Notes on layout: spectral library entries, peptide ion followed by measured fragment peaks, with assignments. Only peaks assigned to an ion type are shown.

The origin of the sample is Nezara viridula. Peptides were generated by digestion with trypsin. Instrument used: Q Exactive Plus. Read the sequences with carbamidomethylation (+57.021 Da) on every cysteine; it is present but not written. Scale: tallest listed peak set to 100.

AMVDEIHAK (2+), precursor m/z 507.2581
(72.081 53) V immonium
(84.045 25) E-H2O immonium
(84.081 19) K-NH3 immonium
(86.097 34) L/I immonium
(102.055 22) E immonium
(104.053 9) M immonium
(110.072 24) H immonium
(129.103 52) y(1)-H2O
(130.086 7) y(1)-NH3
(147.113 19) y(1)
(175.090 100) a(2)
(187.108 2) int. VD-CO
(201.124 14) y(2)-NH3
(203.085 66) b(2)
(209.104 6) int. HA
(215.103 5) int. VD
(218.150 7) y(2)
(251.150 9) int. IH
(337.199 2) y(3)-H2O
(344.145 3) int. VDE
(355.209 27) y(3)
(406.221 9) y(7)++
(468.294 12) y(4)
(471.744 3) y(8)++
(495.221 9) int. DEIH
(579.326 3) y(5)-H2O
(597.336 19) y(5)
(712.362 57) y(6)
(811.432 69) y(7)
Estimated confidence: 99%

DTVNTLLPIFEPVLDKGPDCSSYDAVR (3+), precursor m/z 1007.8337
(211.142 3) int. LP
(214.118 2) int. VN
(216.097 4) int. NT
(217.081 3) b(2)
(277.118 2) int. FE
(298.138 13) b(3)-H2O
(315.164 4) int. TVN
(329.180 3) int. NTL
(345.224 10) y(3)
(425.241 2) int. PVLD
(442.268 2) int. NTLL
(487.256 6) int. PIFE
(513.228 10) b(5)-H2O
(531.238 9) b(5)
(553.334 3) int. PVLDK
(626.315 20) b(6)-H2O
(644.321 9) b(6)
(739.396 12) b(7)-H2O
(740.382 11) b(7)-NH3
(757.401 7) b(7)
(889.924 22) y(16)++
(954.446 4) y(17)++
(957.407 13) y(8)
(1027.977 8) y(18)++
(1028.478 11) y(18)++ iso1
(1124.050 2) y(20)-H2O++
(1133.045 100) y(20)++
(1169.486 4) y(10)
(1189.589 26) y(21)++
(1190.087 43) y(21)++ iso1
(1226.507 13) y(11)
(1246.125 8) y(22)++
(1296.674 4) y(23)++
(1345.152 3) y(24)-NH3++
(1353.669 4) y(24)++
(1354.614 14) y(12)
(1469.632 8) y(13)
(1582.734 3) y(14)
(1778.841 15) y(16)
Estimated confidence: 99%